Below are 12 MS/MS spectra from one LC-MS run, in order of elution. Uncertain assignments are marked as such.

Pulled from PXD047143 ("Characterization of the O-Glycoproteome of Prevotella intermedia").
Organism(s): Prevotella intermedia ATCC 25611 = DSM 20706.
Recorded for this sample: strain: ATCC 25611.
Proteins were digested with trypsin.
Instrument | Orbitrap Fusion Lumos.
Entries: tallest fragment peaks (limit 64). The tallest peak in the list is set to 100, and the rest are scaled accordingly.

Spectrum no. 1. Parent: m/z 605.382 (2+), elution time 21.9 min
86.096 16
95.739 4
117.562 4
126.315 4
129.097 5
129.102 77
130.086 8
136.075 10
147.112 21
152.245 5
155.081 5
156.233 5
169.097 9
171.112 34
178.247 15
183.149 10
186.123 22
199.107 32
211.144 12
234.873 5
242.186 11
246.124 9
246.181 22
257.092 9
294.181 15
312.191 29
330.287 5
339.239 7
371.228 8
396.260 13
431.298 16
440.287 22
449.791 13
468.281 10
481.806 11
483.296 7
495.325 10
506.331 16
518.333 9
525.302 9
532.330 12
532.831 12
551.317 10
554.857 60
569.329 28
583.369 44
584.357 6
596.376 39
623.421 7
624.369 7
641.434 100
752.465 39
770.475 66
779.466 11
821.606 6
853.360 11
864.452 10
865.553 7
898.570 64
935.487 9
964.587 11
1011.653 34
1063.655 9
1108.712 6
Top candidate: TPLKEPIK[+57.0215]VK
Probability: 0.90
Molecular formula: C56H100N14O15; Observed mass: 1208.749 Da; Stretches of unproven order: P6-I7
Interpreted peaks: L/I immonium = 86.096, y1-H2O = 129.102, y1-NH3 = 130.086, y1 = 147.112, a2 = 171.112, internal PL-CO = 183.149, b2 = 199.107, internal PL = 211.144, internal LK = 242.186, y2 = 246.181, b3-H2O = 294.181, b3 = 312.191, internal PLK = 339.239, internal LKE = 371.228, internal PIK[+57.0215] = 396.260, y3 = 431.298, b4 = 440.287, y7++ = 449.791, internal PLKE = 468.281, internal PIK[+57.0215]V = 495.325, y8++ = 506.331, internal EPIK[+57.0215] = 525.302, b9++ = 532.330, b9++ M+1 = 532.831, b5-H2O = 551.317, y9++ = 554.857, b5 = 569.329, parent-H2O++ = 596.376, y5 = 641.434, y6-H2O = 752.465, y6 = 770.475, b7 = 779.466, y7 = 898.570, b8 = 964.587, y8 = 1011.653, b9 = 1063.655, y9 = 1108.712

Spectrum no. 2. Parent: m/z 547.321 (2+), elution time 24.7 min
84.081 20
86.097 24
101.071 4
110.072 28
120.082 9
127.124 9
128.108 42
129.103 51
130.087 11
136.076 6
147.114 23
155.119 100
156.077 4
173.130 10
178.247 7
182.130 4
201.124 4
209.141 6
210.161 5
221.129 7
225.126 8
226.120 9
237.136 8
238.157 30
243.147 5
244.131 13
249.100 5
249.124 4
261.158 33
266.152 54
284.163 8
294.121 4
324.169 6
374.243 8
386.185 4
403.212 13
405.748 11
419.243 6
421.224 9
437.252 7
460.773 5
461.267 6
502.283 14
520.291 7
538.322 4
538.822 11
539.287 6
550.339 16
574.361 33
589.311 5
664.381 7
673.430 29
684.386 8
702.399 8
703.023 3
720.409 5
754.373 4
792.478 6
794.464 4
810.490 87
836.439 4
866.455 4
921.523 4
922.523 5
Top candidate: [+42.0106]-IQHVSLINK
Probability: 0.80
Other contenders: other - 0.20
Observed mass: 1092.627 Da
Interpreted peaks: K-NH3 immonium = 84.081, L/I immonium = 86.097, Q immonium = 101.071, H immonium = 110.072, a1 = 128.108, y1-H2O = 129.103, y1-NH3 = 130.087, y1 = 147.114, internal SL-CO = 173.130, internal SL = 201.124, internal HV-CO = 209.141, internal HV = 237.136, y2-H2O = 243.147, y2-NH3 = 244.131, y2 = 261.158, b2-H2O = 266.152, b2 = 284.163, internal HVS = 324.169, y3 = 374.243, b3-H2O = 403.212, y7++ = 405.748, b3 = 421.224, internal HVSL = 437.252, y8-H2O++ = 460.773, y8-NH3++ = 461.267, b4-H2O = 502.283, b4 = 520.291, parent-H2O++ = 538.322, y5 = 574.361, b5-H2O = 589.311, y6 = 673.430, b6-H2O = 702.399, b6 = 720.409, y7-H2O = 792.478, y7 = 810.490, y8-NH3 = 921.523

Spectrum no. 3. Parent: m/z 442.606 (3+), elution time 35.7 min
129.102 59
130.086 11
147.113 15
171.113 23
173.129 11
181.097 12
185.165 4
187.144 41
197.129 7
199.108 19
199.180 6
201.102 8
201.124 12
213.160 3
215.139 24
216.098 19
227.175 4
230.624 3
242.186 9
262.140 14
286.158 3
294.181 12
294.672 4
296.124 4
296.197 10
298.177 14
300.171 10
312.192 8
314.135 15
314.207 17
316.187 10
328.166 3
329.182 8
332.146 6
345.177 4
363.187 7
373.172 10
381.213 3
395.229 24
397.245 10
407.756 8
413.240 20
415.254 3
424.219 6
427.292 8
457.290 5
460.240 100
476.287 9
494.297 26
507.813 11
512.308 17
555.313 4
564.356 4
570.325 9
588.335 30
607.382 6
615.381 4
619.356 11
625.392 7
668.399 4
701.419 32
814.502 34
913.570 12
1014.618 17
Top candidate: PTLTVIIKPTDK
Probability: 0.99
Molecular formula: C61H108N14O18; Observed mass: 1324.796 Da; Stretches of unproven order: P1-T2
Interpreted peaks: y1-H2O = 129.102, y1-NH3 = 130.086, y1 = 147.113, a2 = 171.113, internal TV-CO = 173.129, b2-H2O = 181.097, internal VI-CO = 185.165, internal TL-CO = 187.144, internal TL-H2O = 197.129, b2 = 199.108, internal II-CO = 199.180, internal TV = 201.124, internal VI = 213.160, internal TL = 215.139, internal II = 227.175, y4++ = 230.624, internal IK = 242.186, y2 = 262.140, y5-NH3++ = 286.158, b3-H2O = 294.181, y5++ = 294.672, internal PTD-H2O = 296.124, internal LTV-H2O = 296.197, internal TLT-H2O = 298.177, b3 = 312.192, internal PTD = 314.135, internal LTV = 314.207, internal TLT = 316.187, y3-H2O = 345.177, y3 = 363.187, b4-H2O = 395.229, y7++ = 407.756, b4 = 413.240, internal TLTV = 415.254, internal LTVI = 427.292, y8++ = 457.290, y4 = 460.240, b5-H2O = 494.297, y9++ = 507.813, b5 = 512.308, y10++ = 564.356, y5-H2O = 570.325, y5 = 588.335, b6-H2O = 607.382, b6 = 625.392, y6 = 701.419, y7 = 814.502, y8 = 913.570, y9 = 1014.618

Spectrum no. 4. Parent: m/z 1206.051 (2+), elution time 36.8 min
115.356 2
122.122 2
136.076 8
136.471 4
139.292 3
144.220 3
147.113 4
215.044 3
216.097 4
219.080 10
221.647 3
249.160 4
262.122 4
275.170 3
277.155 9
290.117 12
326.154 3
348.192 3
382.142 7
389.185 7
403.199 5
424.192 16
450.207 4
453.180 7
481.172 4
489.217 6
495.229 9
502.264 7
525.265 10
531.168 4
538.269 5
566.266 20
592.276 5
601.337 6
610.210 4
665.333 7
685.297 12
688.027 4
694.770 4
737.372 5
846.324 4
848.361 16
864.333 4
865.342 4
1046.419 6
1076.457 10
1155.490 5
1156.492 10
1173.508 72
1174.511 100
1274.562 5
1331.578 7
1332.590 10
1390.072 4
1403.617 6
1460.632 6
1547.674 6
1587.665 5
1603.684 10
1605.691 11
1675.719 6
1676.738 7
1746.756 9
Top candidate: LYM[+15.9949]AAVAAGSGAGTPPMYC[+57.0215]GGTYK isolated at M+1
Probability: 0.99
Molecular formula: C105H160N26O33S3; Observed mass: 2410.087 Da (M+1 peak); Stretches of unproven order: L1-Y2, G9-A12, P16-M17, G20-Y23
Interpreted peaks: Y immonium = 136.076, y1 = 147.113, internal AGS = 216.097, internal M[+15.9949]A = 219.080, a2 = 249.160, b2 = 277.155, internal M[+15.9949]AA = 290.117, internal PPM = 326.154, internal YM[+15.9949]A = 382.142, internal M[+15.9949]AAV = 389.185, b3 = 424.192, internal YM[+15.9949]AA = 453.180, internal PPMY = 489.217, b4 = 495.229, b5-CH4SO = 502.264, y5 = 525.265, a5 = 538.269, b5 = 566.266, b6-CH4SO = 601.337, b6 = 665.333, y6 = 685.297, y7 = 848.361, y9 = 1076.457, y10-H2O = 1155.490, y10-NH3 = 1156.492, y10 = 1173.508, y10 M+1 = 1174.511, y11 = 1274.562, y12 = 1331.578, y12 M+1 = 1332.590, y16 = 1603.684

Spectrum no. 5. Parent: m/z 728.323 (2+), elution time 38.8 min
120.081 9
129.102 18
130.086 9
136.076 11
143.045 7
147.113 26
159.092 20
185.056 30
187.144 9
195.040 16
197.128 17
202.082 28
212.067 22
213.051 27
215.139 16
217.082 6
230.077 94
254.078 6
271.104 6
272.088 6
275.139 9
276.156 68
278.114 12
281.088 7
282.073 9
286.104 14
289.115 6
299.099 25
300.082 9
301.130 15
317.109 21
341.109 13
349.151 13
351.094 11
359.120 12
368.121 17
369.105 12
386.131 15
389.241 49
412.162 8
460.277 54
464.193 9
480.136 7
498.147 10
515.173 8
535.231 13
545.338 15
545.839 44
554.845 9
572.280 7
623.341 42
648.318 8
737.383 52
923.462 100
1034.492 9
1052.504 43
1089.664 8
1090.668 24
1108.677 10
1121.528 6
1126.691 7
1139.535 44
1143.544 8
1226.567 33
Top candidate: unidentified
Observed mass: 1454.631 Da

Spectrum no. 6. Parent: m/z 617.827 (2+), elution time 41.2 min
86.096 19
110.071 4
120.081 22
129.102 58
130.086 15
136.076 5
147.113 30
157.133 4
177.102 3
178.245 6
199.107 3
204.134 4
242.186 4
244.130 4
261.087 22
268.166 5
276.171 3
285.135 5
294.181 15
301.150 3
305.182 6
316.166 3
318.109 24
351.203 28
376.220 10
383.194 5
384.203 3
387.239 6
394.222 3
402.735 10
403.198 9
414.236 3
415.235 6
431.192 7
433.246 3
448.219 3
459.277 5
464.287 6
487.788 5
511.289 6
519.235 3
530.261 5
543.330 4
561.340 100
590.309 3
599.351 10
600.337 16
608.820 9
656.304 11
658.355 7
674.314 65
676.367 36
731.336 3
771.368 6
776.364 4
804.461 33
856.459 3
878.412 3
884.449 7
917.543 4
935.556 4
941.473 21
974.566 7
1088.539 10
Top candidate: YN[-17.0265]GLKDPLGFK
Probability: 0.70
Other contenders: other - 0.30
Observed mass: 1233.639 Da
Interpreted peaks: L/I immonium = 86.096, F immonium = 120.081, y1-H2O = 129.102, y1-NH3 = 130.086, Y immonium = 136.076, y1 = 147.113, internal LK = 242.186, internal KD = 244.130, b2 = 261.087, internal PLG = 268.166, y2-H2O = 276.171, y2 = 294.181, b3 = 318.109, y3 = 351.203, internal DPLG = 383.194, y7-NH3++ = 394.222, y7++ = 402.735, a4 = 403.198, internal GLKD = 414.236, internal PLGF = 415.235, b4 = 431.192, y8++ = 459.277, y4 = 464.287, y9++ = 487.788, y5 = 561.340, parent-H2O++ = 608.820, b6-H2O = 656.304, y6-H2O = 658.355, b6 = 674.314, y6 = 676.367, b7 = 771.368, y7 = 804.461, a8 = 856.459, b8 = 884.449, y8 = 917.543, b9 = 941.473, y9 = 974.566, b10 = 1088.539

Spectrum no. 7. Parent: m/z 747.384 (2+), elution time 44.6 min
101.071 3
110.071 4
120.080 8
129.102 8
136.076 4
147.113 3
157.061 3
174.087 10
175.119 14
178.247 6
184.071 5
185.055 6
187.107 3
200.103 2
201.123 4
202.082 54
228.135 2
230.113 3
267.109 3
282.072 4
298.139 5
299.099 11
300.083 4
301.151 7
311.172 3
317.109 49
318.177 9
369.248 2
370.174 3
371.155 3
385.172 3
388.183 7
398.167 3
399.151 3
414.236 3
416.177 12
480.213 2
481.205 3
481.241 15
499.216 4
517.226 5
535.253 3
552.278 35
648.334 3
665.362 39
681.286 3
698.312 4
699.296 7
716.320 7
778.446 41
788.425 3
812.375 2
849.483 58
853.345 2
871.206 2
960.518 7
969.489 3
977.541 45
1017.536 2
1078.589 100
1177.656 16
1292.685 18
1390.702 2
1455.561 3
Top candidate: NSDVTQAIIAYE[+14.0157]R
Probability: 0.90
Molecular formula: C64H104N18O23; Observed mass: 1492.753 Da; Stretches of unproven order: N1-S2
Interpreted peaks: Q immonium = 101.071, Y immonium = 136.076, a2 = 174.087, y1 = 175.119, b2-H2O = 184.071, b2-NH3 = 185.055, internal QA = 200.103, internal VT = 201.123, b2 = 202.082, internal TQ = 230.113, b3-H2O = 299.099, b3-NH3 = 300.083, y2-NH3 = 301.151, b3 = 317.109, y2 = 318.177, internal AIIA = 369.248, a4 = 388.183, b4-H2O = 398.167, b4-NH3 = 399.151, internal TQAI = 414.236, b4 = 416.177, y3 = 481.241, b5-H2O = 499.216, b5 = 517.226, y4-NH3 = 535.253, y4 = 552.278, y5-NH3 = 648.334, y5 = 665.362, b7-H2O = 698.312, b7-NH3 = 699.296, b7 = 716.320, y6 = 778.446, b8-NH3 = 812.375, y7 = 849.483, y8-NH3 = 960.518, y8 = 977.541, y9 = 1078.589, y10 = 1177.656, y11 = 1292.685

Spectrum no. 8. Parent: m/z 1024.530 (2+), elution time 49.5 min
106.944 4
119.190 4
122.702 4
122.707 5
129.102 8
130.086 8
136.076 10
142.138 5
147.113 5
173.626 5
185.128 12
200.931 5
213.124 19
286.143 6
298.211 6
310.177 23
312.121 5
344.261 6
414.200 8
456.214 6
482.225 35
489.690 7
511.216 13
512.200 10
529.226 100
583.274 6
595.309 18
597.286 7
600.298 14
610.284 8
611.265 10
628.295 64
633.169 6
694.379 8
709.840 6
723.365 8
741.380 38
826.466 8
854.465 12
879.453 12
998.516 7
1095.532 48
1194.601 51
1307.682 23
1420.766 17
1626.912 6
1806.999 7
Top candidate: [+26.0157]-VSSNDVLIVSEGQVIGDYK
Probability: 0.40
Other contenders: other - 0.60
Observed mass: 2047.045 Da
Interpreted peaks: y1-H2O = 129.102, y1-NH3 = 130.086, Y immonium = 136.076, y1 = 147.113, a2 = 185.128, b2 = 213.124, y2 = 310.177, b4 = 414.200, y4 = 482.225, b5-H2O = 511.216, b5-NH3 = 512.200, b5 = 529.226, y5 = 595.309, a6 = 600.298, b6-H2O = 610.284, b6-NH3 = 611.265, b6 = 628.295, y6 = 694.379, b7-H2O = 723.365, b7 = 741.380, a8 = 826.466, b8 = 854.465, y8 = 879.453, y10 = 1095.532, y11 = 1194.601, y12 = 1307.682, y13 = 1420.766

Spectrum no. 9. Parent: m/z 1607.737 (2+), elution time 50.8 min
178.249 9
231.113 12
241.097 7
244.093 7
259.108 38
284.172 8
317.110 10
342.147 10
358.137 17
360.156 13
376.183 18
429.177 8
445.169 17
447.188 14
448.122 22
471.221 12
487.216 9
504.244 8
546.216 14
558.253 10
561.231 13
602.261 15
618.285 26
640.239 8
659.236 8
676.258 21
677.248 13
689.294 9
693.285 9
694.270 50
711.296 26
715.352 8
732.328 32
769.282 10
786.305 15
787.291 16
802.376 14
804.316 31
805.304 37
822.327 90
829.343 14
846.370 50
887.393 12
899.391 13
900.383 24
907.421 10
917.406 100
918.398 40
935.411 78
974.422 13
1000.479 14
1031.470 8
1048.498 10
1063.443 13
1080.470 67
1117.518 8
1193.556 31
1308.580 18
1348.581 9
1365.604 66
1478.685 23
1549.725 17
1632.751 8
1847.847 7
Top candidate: [+42.0106]-FSTSNDQIISPASQM[+15.9949]ALGDIYANNNQNDK
Probability: 0.85
Other contenders: other - 0.15
Molecular formula: C134H208N38O52S; Observed mass: 3213.459 Da; Stretches of unproven order: F1-D6, S10-M15, N27-K29
Interpreted peaks: internal DQ = 244.093, b2-H2O = 259.108, internal SND = 317.110, internal NDQ = 358.137, b3-H2O = 360.156, y3 = 376.183, internal SNDQ = 445.169, b4-H2O = 447.188, internal NDQI = 471.221, y4-NH3 = 487.216, y4 = 504.244, b5-H2O = 561.231, internal PASQM[+15.9949]A = 602.261, y5 = 618.285, b6-H2O = 676.258, b6-NH3 = 677.248, b6 = 694.270, y6 = 732.328, b7-H2O = 804.316, b7-NH3 = 805.304, b7 = 822.327, y7-NH3 = 829.343, y7 = 846.370, y8-H2O = 899.391, y8-NH3 = 900.383, a8 = 907.421, y8 = 917.406, b8 = 935.411, b9-NH3 = 1031.470, b9 = 1048.498, y9-NH3 = 1063.443, y9 = 1080.470, b10-H2O = 1117.518, y10 = 1193.556, y11 = 1308.580, y12-NH3 = 1348.581, y12 = 1365.604, y13 = 1478.685, y14 = 1549.725, y17-CH4SO = 1847.847

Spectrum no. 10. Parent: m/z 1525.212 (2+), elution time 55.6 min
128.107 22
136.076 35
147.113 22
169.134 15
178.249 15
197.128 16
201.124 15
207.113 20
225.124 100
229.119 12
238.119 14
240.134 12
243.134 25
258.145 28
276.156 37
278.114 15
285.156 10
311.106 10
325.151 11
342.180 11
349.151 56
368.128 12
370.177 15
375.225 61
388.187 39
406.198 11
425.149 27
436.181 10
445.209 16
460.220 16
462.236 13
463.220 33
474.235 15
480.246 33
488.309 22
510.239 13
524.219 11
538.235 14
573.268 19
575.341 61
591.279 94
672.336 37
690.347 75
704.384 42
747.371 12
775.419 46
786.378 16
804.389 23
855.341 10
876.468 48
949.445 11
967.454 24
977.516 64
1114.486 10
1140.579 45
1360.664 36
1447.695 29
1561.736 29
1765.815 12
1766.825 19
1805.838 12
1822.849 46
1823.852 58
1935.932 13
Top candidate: [+42.0106]-LSYGQVGGYM[+15.9949]IGGFNSGYYTTAESIVEK
Probability: 0.90
Molecular formula: C137H201N31O46S; Observed mass: 3048.409 Da; Stretches of unproven order: L1-S2, G13-F14, G17-Y18
Interpreted peaks: a1 = 128.107, Y immonium = 136.076, y1 = 147.113, internal SI = 201.124, b2-H2O = 225.124, internal VE = 229.119, b2 = 243.134, y2-H2O = 258.145, y2 = 276.156, internal GGY = 278.114, internal GQV = 285.156, internal YM[+15.9949] = 311.106, internal GQVG = 342.180, internal YGQ = 349.151, internal GYM[+15.9949] = 368.128, y3 = 375.225, b3-H2O = 388.187, b3 = 406.198, internal GGYM[+15.9949] = 425.149, internal SYGQ = 436.181, b4-H2O = 445.209, b4 = 463.220, y4 = 488.309, b5-H2O = 573.268, y5 = 575.341, b5 = 591.279, b6-H2O = 672.336, b6 = 690.347, y6 = 704.384, b7 = 747.371, y7 = 775.419, b8-H2O = 786.378, b8 = 804.389, y8 = 876.468, b9-H2O = 949.445, b9 = 967.454, y9 = 977.516, b10 = 1114.486, y10 = 1140.579, y12 = 1360.664, y13 = 1447.695, y14 = 1561.736, y16 = 1765.815, y16 M+1 = 1766.825, y17-NH3 = 1805.838, y17 = 1822.849, y17 M+1 = 1823.852, y18 = 1935.932

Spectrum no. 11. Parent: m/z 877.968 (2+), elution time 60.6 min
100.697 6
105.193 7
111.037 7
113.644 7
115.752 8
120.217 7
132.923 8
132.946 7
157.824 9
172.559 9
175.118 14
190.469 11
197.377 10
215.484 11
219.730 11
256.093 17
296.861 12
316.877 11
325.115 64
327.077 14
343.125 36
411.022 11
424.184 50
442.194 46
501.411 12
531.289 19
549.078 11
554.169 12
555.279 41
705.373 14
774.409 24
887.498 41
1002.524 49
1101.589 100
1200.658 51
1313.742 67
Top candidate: [+26.0157]-DNSVLVVDLSGVLNER
Probability: 0.90
Observed mass: 1753.921 Da; Stretches of unproven order: D1-N2, S10-V12, L13-E15
Interpreted peaks: y1 = 175.118, b2 = 256.093, b3-H2O = 325.115, b3 = 343.125, b4-H2O = 424.184, b4 = 442.194, y4 = 531.289, b5 = 555.279, y7 = 774.409, y8 = 887.498, y9 = 1002.524, y10 = 1101.589, y11 = 1200.658, y12 = 1313.742

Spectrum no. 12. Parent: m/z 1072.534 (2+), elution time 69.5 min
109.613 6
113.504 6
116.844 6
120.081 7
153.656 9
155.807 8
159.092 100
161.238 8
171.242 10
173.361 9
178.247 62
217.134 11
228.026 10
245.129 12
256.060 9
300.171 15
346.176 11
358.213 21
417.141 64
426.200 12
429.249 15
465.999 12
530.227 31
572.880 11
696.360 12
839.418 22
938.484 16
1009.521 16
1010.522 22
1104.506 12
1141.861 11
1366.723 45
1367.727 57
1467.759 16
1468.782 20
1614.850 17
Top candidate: DDWLFTPFIAVE[+14.0157]EGSIYK
Probability: 0.35
Other contenders: other - 0.65
Observed mass: 2143.053 Da
Interpreted peaks: F immonium = 120.081, W immonium = 159.092, internal PF-CO = 217.134, internal PF = 245.129, internal WL = 300.171, internal FTP = 346.176, internal PFI = 358.213, b3 = 417.141, internal PFIA = 429.249, b4 = 530.227, y6 = 696.360, y7 = 839.418, y8 = 938.484, y9 = 1009.521, y12 = 1366.723, y12 M+1 = 1367.727, y13 = 1467.759, y14 = 1614.850